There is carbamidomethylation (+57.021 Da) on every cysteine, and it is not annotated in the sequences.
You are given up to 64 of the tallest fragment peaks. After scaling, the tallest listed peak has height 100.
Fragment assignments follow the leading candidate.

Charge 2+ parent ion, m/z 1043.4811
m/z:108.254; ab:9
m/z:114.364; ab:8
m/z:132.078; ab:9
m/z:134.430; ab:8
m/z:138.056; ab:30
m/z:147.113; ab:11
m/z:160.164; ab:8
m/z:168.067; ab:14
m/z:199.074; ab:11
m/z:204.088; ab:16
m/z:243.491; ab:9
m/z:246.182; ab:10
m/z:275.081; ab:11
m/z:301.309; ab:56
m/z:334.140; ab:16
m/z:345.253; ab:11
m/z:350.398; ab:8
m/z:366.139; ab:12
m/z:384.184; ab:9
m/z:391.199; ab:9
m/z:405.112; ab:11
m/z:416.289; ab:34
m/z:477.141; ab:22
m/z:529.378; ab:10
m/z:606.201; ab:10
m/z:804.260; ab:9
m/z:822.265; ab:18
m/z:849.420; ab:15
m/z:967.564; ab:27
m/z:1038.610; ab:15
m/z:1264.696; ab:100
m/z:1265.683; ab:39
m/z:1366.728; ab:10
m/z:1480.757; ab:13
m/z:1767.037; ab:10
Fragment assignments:
- y1 +K, 147.113
- y2 +V, 246.182
- y3 +V, 345.253
- y4 +A, 416.289
- y5 +I, 529.378
- y9, 967.564
- y10 +A, 1038.610
- y12 +PE, 1264.696
- y14 +DT, 1480.757
- b4, 477.141
- b7 +EDT, 822.265
- b7-H2O, 804.260
- internal-NC, 275.081
- internal-CED, 405.112
Proposed peptide: SDNCEDTPEAGYFAIAVVK
Chance of being right: 99%
PTMs: only the fixed ones
Chemical formula: C90H136N22O33S
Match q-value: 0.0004
Taxon: Homo sapiens
Precursor neutral mass: 2084.948 Da

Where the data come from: Source species: Homo sapiens. The proteins underwent trypsin digestion. These are HCD spectra acquired on Q Exactive HF-X.